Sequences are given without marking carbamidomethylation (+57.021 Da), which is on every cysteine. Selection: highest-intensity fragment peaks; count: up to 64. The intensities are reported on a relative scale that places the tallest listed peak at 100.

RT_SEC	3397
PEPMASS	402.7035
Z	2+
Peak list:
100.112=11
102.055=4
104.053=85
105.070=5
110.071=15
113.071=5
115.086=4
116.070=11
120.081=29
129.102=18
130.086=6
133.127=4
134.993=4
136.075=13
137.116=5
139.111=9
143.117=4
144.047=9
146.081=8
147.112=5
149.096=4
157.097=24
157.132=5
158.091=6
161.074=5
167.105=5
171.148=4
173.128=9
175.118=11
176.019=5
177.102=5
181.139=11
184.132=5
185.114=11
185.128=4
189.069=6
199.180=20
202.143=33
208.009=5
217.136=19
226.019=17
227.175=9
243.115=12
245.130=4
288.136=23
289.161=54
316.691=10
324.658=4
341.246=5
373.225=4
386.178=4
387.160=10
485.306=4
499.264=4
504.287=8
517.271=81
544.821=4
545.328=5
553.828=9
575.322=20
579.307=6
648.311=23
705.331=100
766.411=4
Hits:
1) VGMLN[+0.9840]GGR [high]
Chemical formula: C32H57N11O11S
Monoisotopic mass: 803.3960 Da
Precursor error: -4.4 ppm
Cleavages seen: 5 of 7
Explained peaks:
mz,ion
104.053,Imm-M
129.102,a2
157.097,b2
158.091,y1-17
161.074,internal-GM-28
175.118,y1
189.069,internal-GM
217.136,internal-ML-28
245.130,internal-ML
288.136,b3
289.161,y3
324.658,y6^2
386.178,y4-18
387.160,y4-17
517.271,y5
648.311,y6
705.331,y7

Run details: Source organism: Homo sapiens. Conditions of this sample: material: cultured cells; method: SILAC triplex (light, medium, heavy), Q Exactive HCD DDA; mixed cell types: embryonic stem cells, embryonic stem cell-derived MSC, bone marrow-derived MSC; extract: cytosolic protein fraction; fraction: 10. The digesting enzyme was trypsin. Which fragmentation method? HCD.